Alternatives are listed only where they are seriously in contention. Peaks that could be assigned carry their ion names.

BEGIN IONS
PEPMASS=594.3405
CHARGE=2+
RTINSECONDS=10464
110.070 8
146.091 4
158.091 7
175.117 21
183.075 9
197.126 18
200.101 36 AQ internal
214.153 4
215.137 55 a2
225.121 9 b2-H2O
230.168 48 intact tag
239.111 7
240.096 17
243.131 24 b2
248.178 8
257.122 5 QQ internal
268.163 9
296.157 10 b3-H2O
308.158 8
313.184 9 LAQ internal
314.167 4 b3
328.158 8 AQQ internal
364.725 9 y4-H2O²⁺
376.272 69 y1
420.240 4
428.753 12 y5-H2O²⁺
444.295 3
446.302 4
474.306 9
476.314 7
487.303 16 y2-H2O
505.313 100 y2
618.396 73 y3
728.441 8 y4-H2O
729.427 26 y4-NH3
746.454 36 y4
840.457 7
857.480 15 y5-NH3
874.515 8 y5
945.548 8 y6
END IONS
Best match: ELAQQIEK[+229.1629]
Chance of being right: 90%
Calculated monoisotopic mass: 1186.6760 Da
Precursor mass error: -8.1 ppm
Intensity explained: 79%
Bond coverage: 6 of 7
Species: Chlamydomonas reinhardtii
Precursor neutral mass: 1186.666 Da

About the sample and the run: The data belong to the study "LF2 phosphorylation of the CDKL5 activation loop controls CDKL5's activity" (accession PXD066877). The sample was obtained from Chlamydomonas reinhardtii. Recorded for this sample: method: TMT 6-plex, Q Exactive Plus. The sample was digested using trypsin. The data were collected using HCD fragmentation.